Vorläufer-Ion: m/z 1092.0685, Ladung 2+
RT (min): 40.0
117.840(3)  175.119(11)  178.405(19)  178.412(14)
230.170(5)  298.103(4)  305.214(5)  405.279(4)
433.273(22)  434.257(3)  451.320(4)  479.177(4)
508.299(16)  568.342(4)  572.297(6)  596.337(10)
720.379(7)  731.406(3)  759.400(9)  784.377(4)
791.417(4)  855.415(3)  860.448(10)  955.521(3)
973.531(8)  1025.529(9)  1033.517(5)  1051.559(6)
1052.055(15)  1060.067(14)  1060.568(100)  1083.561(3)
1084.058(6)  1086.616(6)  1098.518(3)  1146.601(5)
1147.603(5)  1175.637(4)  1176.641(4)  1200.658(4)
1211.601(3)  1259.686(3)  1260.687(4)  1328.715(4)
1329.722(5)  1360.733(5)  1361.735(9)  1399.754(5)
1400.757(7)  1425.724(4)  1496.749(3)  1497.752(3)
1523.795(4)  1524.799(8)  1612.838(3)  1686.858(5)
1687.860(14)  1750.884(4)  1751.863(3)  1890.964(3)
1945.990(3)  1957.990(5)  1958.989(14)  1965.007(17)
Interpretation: (tmtpro)-QYYTLLNQAPDM(ox)LHR - very high
Chemical formula: C91[13C]7H152N24[15N]2O28S
Precursor mass error: +2.7 ppm
Cleavages seen: 11 of 14
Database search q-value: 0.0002
Protein: Ras GTPase-activating protein-binding protein 1 (G3BP1, Q13283)
Protein's organism: Homo sapiens
Marked peaks:
117.840(3)[unknown]  175.119(11)[y1+]  178.405(19)[unknown]  178.412(14)[unknown]
230.170(5)[unknown]  298.103(4)[unknown]  305.214(5)[cleaved tag]  405.279(4)[a1+]
433.273(22)[b1+]  434.257(3)[unknown]  451.320(4)[unknown]  479.177(4)[unknown]
508.299(16)[y4-CH4SO+]  568.342(4)[a2+]  572.297(6)[y4+]  596.337(10)[b2+]
720.379(7)[y6-CH4SO+]  731.406(3)[a3+]  759.400(9)[b3+]  784.377(4)[y6+]
791.417(4)[y7-CH4SO+]  855.415(3)[y7+]  860.448(10)[b4+]  955.521(3)[b5-H2O+]
973.531(8)[b5+]  1025.529(9)[unknown]  1033.517(5)[y9-CH4SO+]  1051.559(6)[unknown]
1052.055(15)[unknown]  1060.067(14)[prec-CH4SO++]  1060.568(100)[unknown]  1083.561(3)[prec-NH3++]
1084.058(6)[prec-NH3++ M+1]  1086.616(6)[b6+]  1098.518(3)[unknown]  1146.601(5)[y10-CH4SO+]
1147.603(5)[y10-CH4SO+ M+1]  1175.637(4)[unknown]  1176.641(4)[unknown]  1200.658(4)[b7+]
1211.601(3)[unknown]  1259.686(3)[y11-CH4SO+]  1260.687(4)[y11-CH4SO+ M+1]  1328.715(4)[b8+]
1329.722(5)[b8+ M+1]  1360.733(5)[y12-CH4SO+]  1361.735(9)[unknown]  1399.754(5)[b9+]
1400.757(7)[b9+ M+1]  1425.724(4)[unknown]  1496.749(3)[unknown]  1497.752(3)[unknown]
1523.795(4)[y13-CH4SO+]  1524.799(8)[unknown]  1612.838(3)[unknown]  1686.858(5)[y14-CH4SO+]
1687.860(14)[unknown]  1750.884(4)[unknown]  1751.863(3)[unknown]  1890.964(3)[unknown]
1945.990(3)[unknown]  1957.990(5)[unknown]  1958.989(14)[unknown]  1965.007(17)[unknown]

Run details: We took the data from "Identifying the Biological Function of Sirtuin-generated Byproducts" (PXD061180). Sample from Homo sapiens. Experimental condition: strain: HCT116; material: cell lysate; extract: soluble fraction after 48-58 °C heat gradient; multiplexed treatments: water control, O-acetyl-ADP-ribose, ADP-ribose, nicotinamide, NAD, AMP (1 mM each). The enzyme used for digestion was trypsin. The fragmentation method was HCD, and the measurements were made on Orbitrap Fusion Lumos.